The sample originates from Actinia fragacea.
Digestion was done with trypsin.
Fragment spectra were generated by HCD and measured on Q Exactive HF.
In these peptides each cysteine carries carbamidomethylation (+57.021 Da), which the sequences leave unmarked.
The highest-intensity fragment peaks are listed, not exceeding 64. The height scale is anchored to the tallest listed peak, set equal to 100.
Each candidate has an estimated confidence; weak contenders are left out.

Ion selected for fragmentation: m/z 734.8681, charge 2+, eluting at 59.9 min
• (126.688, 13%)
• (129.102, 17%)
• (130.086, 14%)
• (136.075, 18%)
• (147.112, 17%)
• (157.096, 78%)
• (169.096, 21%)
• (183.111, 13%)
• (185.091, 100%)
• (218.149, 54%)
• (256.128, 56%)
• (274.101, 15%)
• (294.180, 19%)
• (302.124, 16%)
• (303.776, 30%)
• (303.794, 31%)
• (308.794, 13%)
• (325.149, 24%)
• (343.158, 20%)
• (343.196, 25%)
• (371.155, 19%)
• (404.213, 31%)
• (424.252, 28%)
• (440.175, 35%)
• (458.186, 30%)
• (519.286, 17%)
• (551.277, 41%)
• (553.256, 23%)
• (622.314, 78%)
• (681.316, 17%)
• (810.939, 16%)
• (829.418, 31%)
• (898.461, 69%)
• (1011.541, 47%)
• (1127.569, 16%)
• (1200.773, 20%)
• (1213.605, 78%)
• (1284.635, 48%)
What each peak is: y1-H2O = 129.102, y1-NH3 = 130.086, immonium Y = 136.075, y1 = 147.112, a2 = 157.096, internal PA = 169.096, b2 = 185.091, y2 = 218.149, b3 = 256.128, internal ASD = 274.101, b4-H2O = 325.149, b4 = 343.158, internal PASD = 371.155, y4 = 404.213, b5-H2O = 440.175, b5 = 458.186, y5 = 551.277, b6-H2O = 553.256, y6 = 622.314, y8 = 898.461, y9 = 1011.541, y11 = 1213.605, y12 = 1284.635
Assignment: SPASDLYIAFGEAK 0.99
Modified residues: none; Molecular formula: C67H101N15O22; Error: -2.0 ppm; Explained intensity: 75%; Cleavages seen: 10 of 13; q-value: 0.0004; Measured neutral mass: 1467.722 Da; Order taken from the database: S1-P2, Y7-I8, G11-E12